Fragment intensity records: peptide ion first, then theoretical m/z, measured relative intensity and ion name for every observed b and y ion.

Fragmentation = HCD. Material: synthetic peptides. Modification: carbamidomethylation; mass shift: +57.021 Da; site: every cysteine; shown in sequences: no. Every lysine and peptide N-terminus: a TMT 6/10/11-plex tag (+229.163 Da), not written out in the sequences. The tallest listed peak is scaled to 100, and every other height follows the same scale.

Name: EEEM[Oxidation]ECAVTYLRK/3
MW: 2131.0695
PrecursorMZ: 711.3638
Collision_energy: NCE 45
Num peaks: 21
359.2128 61 b1
376.2757 100 y1
404.7657 10 y4++
455.2896 9 y5++
488.2554 66 b2
504.8238 8 y6++
532.3768 5 y2
540.3423 15 y7++
617.2980 95 b3
620.3577 15 y8++
645.4609 6 y3
684.8790 8 y9++
764.3334 10 b4
808.5242 10 y4
893.3760 9 b5
909.5719 21 y5
1008.6403 15 y6
1079.6775 12 y7
1239.7081 16 y8
1368.7507 6 y9
1756.8083 7 b12

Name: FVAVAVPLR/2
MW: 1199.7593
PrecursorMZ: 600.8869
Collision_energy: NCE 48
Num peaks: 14
175.1190 84 y1
288.2030 4 y2
377.2386 60 b1
385.2558 38 y3
476.3070 46 b2
484.3242 7 y4
547.3442 100 b3
555.3613 9 y5
646.4125 68 b4
654.4297 5 y6
717.4497 48 b5
725.4669 10 y7
816.5181 4 b6
824.5353 13 y8

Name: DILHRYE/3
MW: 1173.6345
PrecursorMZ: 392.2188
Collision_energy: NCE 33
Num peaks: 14
148.0604 2 y1
302.6455 37 y4++
311.1237 3 y2
345.1971 98 b1
354.7157 3 b4++
359.1876 6 y5++
415.7296 3 y6++
432.7663 7 b5++
458.2812 100 b2
467.2249 35 y3
571.3653 24 b3
604.2838 88 y4
708.4242 1 b4
717.3679 10 y5

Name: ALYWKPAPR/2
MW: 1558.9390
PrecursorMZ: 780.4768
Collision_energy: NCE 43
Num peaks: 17
175.1190 21 y1
272.1717 23 y2
301.2073 100 b1
343.2088 4 y3
414.2914 79 b2
440.2616 62 y4
492.3030 2 y6++
560.8496 23 b5++
577.3547 60 b3
609.3760 2 b6++
644.8945 9 b7++
763.4340 21 b4
797.5195 11 y5
983.5988 14 y6
1120.6919 4 b5
1146.6621 15 y7
1259.7462 12 y8

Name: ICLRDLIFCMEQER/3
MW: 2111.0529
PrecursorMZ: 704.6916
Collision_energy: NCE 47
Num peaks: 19
175.1190 100 y1
304.1616 6 y2
343.2543 51 b1
386.7387 8 b4++
432.2201 16 y3
444.2522 40 b5++
500.7942 12 b6++
503.2849 35 b2
557.3362 16 b7++
561.2627 7 y4
616.3690 11 b3
630.8704 10 b8++
692.3032 7 y5
710.8857 4 b9++
852.3339 14 y6
887.4970 2 b5
999.4023 12 y7
1112.4863 5 y8
1225.5704 3 y9

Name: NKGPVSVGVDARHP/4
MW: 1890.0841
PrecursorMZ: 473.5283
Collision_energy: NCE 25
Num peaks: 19
116.0706 28 y1
240.6375 37 y4++
298.1510 5 y5++
347.6852 10 y6++
376.1959 37 y7++
379.7499 13 b3++
425.7301 9 y8++
477.8105 26 b5++
480.2677 12 y4
521.3265 77 b6++
546.9946 15 b12+++
570.8607 36 b7++
592.6808 88 b13+++
595.2947 47 y5
599.3714 100 b8++
648.9056 7 b9++
694.3631 6 y6
706.4191 28 b10++
751.3846 30 y7

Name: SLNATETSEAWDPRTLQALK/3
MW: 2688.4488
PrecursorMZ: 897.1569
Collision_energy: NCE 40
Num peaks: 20
317.2022 12 b1
376.2757 18 y1
430.2863 7 b2
489.3598 7 y2
529.8478 1 y7++
544.3292 14 b3
560.3969 8 y3
578.3742 100 y8++
615.3663 9 b4
688.4555 5 y4
716.4140 7 b5
764.4459 1 y11++
845.4566 9 b6
902.5872 6 y6
946.5043 5 b7
1033.5364 3 b8
1155.7411 9 y8
1162.5789 6 b9
1233.6160 4 b10
1534.7223 6 b12

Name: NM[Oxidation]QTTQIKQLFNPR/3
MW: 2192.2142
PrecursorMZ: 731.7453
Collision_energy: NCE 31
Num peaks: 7
272.1717 1 y2
710.4052 100 b8++
737.4406 1 y10++
774.4257 2 y6
830.9764 1 b10++
904.5107 1 b11++
961.5321 2 b12++

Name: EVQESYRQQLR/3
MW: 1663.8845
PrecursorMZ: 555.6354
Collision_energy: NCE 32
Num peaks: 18
175.1190 63 y1
288.2030 7 y2
359.2128 20 b1
416.2616 9 y3
432.2459 3 y6++
458.2812 36 b2
475.7620 84 y7++
544.3202 39 y4
561.2931 26 b7++
586.3398 44 b3
604.3126 7 y9++
625.3223 16 b8++
653.8467 34 y10++
689.3516 100 b9++
715.3824 62 b4
745.8937 61 b10++
802.4144 22 b5
965.4777 3 b6

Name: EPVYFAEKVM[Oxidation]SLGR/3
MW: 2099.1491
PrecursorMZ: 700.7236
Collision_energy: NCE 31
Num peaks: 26
232.1404 4 y2
345.2245 5 y3
359.2128 100 b1
432.2565 8 y4
456.2656 4 b2
518.3127 17 y7++
555.3340 11 b3
579.2919 3 y5
582.8340 2 y8++
618.3526 4 y9++
691.8868 6 y10++
711.9053 26 b8++
718.3973 18 b4
761.4395 26 b9++
773.4185 7 y11++
822.9527 2 y12++
834.9572 11 b10++
865.4657 8 b5
871.4791 89 y13++
878.4732 7 b11++
935.0153 6 b12++
936.5028 21 b6
963.5260 20 b13++
1065.5454 12 b7
1164.6608 3 y8
1235.6979 2 y9